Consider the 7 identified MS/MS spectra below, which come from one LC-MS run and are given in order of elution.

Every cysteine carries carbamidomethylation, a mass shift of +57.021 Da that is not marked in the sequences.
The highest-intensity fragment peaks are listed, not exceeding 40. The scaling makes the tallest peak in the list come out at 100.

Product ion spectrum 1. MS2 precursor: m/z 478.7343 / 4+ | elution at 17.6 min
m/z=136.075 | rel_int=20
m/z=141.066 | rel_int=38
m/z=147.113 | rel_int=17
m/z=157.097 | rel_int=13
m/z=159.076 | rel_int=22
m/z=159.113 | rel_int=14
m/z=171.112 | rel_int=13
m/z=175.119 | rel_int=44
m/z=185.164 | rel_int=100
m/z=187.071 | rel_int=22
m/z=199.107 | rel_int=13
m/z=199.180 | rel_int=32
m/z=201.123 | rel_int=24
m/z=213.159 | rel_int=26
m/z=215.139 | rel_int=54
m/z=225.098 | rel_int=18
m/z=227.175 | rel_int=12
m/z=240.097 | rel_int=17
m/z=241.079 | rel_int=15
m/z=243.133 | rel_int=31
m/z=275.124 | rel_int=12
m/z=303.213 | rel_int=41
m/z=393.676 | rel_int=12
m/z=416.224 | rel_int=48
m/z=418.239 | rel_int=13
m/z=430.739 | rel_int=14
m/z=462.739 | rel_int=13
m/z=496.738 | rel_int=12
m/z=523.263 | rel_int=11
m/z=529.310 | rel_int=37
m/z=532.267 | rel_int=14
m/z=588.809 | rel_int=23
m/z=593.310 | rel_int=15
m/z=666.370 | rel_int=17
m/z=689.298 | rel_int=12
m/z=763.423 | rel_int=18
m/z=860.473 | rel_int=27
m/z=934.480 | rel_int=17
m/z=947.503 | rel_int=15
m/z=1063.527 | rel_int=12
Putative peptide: ADLPTEHHSPPHISAM[Oxidation]R, fairly high, 90%
Peak identities: y4-CH4SO at 416.224; y1 at 175.119; y5-CH4SO at 529.310; y8-CH4SO at 860.473; b2 at 187.071; a2 at 159.076; y7-CH4SO at 763.423; y6-CH4SO at 666.370; y9-CH4SO at 947.503; y5 at 593.310; y8-CH4SO(2+) at 430.739; y8(2+) at 462.739

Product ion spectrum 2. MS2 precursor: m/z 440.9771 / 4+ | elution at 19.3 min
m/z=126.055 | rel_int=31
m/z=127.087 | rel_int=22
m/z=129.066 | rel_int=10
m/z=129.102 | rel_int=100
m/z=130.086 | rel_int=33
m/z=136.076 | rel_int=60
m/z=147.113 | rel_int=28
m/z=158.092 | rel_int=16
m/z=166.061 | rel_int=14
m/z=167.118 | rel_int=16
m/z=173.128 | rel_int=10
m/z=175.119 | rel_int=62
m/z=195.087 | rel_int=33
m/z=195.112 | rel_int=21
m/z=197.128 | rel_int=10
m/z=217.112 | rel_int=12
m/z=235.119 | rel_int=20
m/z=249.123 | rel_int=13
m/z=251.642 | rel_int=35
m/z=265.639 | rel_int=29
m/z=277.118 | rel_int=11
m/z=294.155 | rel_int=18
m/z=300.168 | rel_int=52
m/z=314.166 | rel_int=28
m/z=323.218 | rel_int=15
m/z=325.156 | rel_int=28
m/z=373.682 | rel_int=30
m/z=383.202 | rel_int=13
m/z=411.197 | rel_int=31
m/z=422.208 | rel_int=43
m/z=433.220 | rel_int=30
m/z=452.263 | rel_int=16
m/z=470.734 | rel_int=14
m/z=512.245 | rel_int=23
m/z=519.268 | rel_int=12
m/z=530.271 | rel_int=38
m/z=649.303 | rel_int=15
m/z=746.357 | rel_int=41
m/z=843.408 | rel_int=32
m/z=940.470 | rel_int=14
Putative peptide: FERPPPPPPPHSSYR, high, 99%
Peak identities: y1 at 175.119; Y immonium at 136.076; y7(2+) at 422.208; y6 at 746.357; b4 at 530.271; y7 at 843.408; y6(2+) at 373.682; b3 at 433.220; b4(2+) at 265.639; y5(2+) at 325.156; b5(2+) at 314.166; y4 at 512.245; int(PP) at 195.112; int(PH) at 235.119; int(PP-CO) at 167.118; y1-NH3 at 158.092; y5 at 649.303; y8(2+) at 470.734; y8 at 940.470; a2 at 249.123; int(ERP) at 383.202; b3(2+) at 217.112; b2 at 277.118

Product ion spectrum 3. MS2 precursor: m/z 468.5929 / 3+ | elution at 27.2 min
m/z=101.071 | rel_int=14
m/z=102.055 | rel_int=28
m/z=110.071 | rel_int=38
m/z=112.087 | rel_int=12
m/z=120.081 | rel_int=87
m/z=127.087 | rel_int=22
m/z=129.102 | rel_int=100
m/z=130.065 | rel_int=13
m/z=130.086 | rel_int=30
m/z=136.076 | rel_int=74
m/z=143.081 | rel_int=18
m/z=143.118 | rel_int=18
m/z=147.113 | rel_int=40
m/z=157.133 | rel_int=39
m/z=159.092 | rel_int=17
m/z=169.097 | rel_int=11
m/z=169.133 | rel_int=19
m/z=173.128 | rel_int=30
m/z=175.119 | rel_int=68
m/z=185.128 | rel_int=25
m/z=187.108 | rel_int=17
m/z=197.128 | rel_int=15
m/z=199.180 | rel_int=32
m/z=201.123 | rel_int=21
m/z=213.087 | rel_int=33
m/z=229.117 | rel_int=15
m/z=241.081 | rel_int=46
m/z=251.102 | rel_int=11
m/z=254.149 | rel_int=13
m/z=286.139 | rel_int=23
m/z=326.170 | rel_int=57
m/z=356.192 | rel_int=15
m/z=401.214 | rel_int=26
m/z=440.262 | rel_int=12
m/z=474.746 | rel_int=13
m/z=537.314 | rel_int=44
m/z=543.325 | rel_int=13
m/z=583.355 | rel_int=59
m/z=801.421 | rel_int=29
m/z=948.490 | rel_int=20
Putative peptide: LAASLFGGSAKPER, fairly high, 90%
Peak identities: F immonium at 120.081; y1 at 175.119; a2 at 157.133; y8 at 801.421; E immonium at 102.055; y3 at 401.214; b2 at 185.128; y9 at 948.490; y9(2+) at 474.746; R-NH3 immonium at 112.087

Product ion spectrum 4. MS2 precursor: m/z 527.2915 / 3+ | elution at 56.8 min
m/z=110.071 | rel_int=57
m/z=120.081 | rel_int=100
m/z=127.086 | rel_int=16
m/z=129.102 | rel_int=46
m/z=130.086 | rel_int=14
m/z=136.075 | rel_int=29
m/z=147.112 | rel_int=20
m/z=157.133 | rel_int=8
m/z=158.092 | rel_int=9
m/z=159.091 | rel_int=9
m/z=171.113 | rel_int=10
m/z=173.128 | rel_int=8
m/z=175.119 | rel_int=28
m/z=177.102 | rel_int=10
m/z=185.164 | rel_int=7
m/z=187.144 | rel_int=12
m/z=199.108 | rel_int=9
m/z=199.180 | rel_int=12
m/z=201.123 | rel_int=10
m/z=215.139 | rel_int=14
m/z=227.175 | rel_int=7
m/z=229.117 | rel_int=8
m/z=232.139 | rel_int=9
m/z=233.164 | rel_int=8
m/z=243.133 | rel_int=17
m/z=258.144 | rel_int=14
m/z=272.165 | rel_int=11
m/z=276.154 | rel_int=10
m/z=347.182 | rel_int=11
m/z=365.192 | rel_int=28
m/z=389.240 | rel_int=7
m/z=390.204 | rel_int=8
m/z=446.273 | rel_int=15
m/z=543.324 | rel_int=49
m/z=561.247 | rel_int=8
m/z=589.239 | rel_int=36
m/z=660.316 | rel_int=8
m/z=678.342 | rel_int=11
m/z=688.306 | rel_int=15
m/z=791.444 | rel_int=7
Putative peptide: NLHPFSLLDPTIGR, fairly high, 90%
Peak identities: F immonium at 120.081; H immonium at 110.071; y5 at 543.324; y1 at 175.119; b3 at 365.192; y4 at 446.273; int(TI) at 215.139; int(TI-CO) at 187.144; int(LL-CO) at 199.180; y5(2+) at 272.165; b3-H2O at 347.182; b6-H2O at 678.342; int(IG) at 171.113; int(SL) at 201.123; y2 at 232.139; y1-NH3 at 158.092; int(PT) at 199.108; int(LD) at 229.117; int(SL-CO) at 173.128; int(LL) at 227.175

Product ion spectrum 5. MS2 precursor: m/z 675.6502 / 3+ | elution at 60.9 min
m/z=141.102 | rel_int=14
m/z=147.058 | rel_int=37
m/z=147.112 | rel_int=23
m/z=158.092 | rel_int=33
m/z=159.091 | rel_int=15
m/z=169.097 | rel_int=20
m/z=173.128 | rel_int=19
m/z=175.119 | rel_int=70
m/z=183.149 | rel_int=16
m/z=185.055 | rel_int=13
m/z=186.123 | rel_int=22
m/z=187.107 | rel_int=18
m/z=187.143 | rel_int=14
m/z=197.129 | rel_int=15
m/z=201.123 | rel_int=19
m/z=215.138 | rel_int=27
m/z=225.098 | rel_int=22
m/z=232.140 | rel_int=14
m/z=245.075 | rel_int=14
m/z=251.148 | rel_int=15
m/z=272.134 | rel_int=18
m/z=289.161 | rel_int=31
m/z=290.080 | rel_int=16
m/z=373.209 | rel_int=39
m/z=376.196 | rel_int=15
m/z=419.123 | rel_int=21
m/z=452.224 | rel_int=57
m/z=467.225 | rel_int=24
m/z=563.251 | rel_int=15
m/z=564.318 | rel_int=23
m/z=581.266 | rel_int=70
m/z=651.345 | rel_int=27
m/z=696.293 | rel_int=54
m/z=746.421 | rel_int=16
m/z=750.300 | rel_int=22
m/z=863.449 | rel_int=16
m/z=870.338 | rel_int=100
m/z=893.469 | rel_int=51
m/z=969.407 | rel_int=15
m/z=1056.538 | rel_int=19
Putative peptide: VDVIHSLEYVCEEYGGR, high, 99%
Peak identities: y7 at 870.338; y1 at 175.119; y5 at 581.266; y4 at 452.224; b8 at 893.469; y1-NH3 at 158.092; y3 at 289.161; b6 at 651.345; int(HSLE) at 467.225; b5 at 564.318; int(HS) at 225.098; int(CEE) at 419.123; b9 at 1056.538; int(SL-CO) at 173.128; int(SL) at 201.123; y3-NH3 at 272.134; a2 at 187.107; b7-H2O at 746.421; int(CE) at 290.080; y5-H2O at 563.251; int(IH) at 251.148; y8 at 969.407; y2 at 232.140

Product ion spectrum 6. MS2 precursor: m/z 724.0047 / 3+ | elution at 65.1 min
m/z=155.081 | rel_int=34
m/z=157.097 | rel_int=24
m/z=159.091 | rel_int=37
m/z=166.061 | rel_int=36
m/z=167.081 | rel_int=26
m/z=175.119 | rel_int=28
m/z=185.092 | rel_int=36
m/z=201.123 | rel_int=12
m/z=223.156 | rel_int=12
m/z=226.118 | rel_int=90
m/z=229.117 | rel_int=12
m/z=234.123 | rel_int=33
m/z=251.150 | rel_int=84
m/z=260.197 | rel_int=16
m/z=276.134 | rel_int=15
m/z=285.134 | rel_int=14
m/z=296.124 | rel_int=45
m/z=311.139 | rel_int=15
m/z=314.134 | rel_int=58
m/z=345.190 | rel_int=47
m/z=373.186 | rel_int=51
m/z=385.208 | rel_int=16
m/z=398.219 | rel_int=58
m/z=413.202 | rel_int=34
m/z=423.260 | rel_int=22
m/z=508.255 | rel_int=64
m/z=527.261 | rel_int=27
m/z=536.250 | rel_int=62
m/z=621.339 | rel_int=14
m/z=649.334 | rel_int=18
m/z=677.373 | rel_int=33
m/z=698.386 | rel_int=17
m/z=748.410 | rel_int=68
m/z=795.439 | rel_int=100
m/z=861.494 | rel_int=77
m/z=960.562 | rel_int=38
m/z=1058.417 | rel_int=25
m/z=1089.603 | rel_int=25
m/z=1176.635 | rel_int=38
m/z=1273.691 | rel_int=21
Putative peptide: IHFEWDDDM[Oxidation]GIPGAFYIK, fairly high, 90%
Peak identities: y7 at 795.439; int(PGA) at 226.118; b2 at 251.150; int(PGAFY) at 536.250; b3 at 398.219; int(PGAF) at 373.186; W immonium at 159.091; b4 at 527.261; b8 at 1058.417; y3 at 423.260; int(PGAFYI) at 649.334; y6 at 698.386; y2 at 260.197; int(GAF) at 276.134; a2 at 223.156
Apparently also in the isolation window: ATPSEVLANAFGLR (2+, m/z 723.39): y1 at 175.119; y6 at 677.373; y7 at 748.410; y8 at 861.494; y9 at 960.562; y10 at 1089.603; y11 at 1176.635; y12 at 1273.691

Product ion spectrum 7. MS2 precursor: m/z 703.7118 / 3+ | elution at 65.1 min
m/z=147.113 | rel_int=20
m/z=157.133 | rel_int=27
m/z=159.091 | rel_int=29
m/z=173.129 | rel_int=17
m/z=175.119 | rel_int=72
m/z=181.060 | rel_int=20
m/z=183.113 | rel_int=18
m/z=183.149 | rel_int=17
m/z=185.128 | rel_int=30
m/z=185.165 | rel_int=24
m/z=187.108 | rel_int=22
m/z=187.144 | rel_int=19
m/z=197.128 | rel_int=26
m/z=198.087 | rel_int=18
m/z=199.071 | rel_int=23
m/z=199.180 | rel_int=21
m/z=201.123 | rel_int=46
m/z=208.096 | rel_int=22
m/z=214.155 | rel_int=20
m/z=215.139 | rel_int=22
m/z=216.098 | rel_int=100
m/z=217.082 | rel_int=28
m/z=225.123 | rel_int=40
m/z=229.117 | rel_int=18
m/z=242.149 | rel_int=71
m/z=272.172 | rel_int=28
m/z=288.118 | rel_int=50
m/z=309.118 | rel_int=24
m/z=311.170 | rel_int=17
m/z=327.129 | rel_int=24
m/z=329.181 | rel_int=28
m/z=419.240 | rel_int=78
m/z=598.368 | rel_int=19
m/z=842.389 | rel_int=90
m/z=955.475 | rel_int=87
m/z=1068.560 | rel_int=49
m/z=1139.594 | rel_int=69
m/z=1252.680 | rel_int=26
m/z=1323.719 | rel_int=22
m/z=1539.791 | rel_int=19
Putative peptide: IQSQLSEALAIIGNHDFPR, fairly high, 90%
Peak identities: int(QS) at 216.098; y7 at 842.389; y8 at 955.475; y3 at 419.240; y1 at 175.119; b2 at 242.149; y10 at 1139.594; int(SEA) at 288.118; y9 at 1068.560; int(LS) at 201.123; b2-NH3 at 225.123; int(AL) at 185.128; y2 at 272.172; b3 at 329.181; int(SE) at 217.082; int(AL-CO) at 157.133; y11 at 1252.680; int(SE-H2O) at 199.071; y12 at 1323.719; a2 at 214.155; y14 at 1539.791; int(LS-H2O) at 183.113; int(QS-H2O) at 198.087; b3-H2O at 311.170; int(LS-CO) at 173.129

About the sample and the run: The protease here was trypsin. Fragmentation mode: HCD.